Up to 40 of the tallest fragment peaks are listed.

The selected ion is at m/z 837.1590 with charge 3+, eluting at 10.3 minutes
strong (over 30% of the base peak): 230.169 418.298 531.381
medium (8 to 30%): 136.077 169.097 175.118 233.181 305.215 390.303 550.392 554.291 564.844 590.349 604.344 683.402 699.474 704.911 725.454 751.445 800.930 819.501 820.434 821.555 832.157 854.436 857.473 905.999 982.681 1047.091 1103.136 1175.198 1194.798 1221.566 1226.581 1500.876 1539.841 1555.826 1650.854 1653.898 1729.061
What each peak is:
305.215: intact tag
390.303: a1
418.298: b1
531.381: b2
550.392: y2
699.474: b4
751.445: y7(2+)
857.473: y9(2+)
905.999: y10(2+)
982.681: y3
Putative peptide: [TMTpro]-ILPAPPDC[Carbamidomethyl]FPDK[TMTpro]VK[TMTpro]
Estimated confidence: almost certain
Mods: a TMTpro tag on the N-terminus, carbamidomethylation on C8, a TMTpro tag on K12 and a TMTpro tag on K14 | Elemental formula: C98[13C]21H192N20[15N]6O29S | Calculated mass: 2508.4596 Da | Cleavages seen: 7 of 13 | Measured neutral mass: 2508.455 Da | Peptide ends: one end was not made by the enzyme | Residues whose order the peaks leave open: P3-A4, P6-D7, C8-D11, V13-K14

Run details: This sample is of Homo sapiens origin. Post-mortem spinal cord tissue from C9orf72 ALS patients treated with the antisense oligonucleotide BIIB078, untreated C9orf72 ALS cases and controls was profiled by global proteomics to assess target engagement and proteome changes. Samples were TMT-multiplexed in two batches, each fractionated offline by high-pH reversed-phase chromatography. Recorded for this sample: run type: fraction series; material: spinal cord tissue; extract: high-pH reversed-phase peptide fraction; fraction: 23. Proteins were cut into peptides with trypsin. Acquisition details: instrument Orbitrap Astral, fragmentation HCD.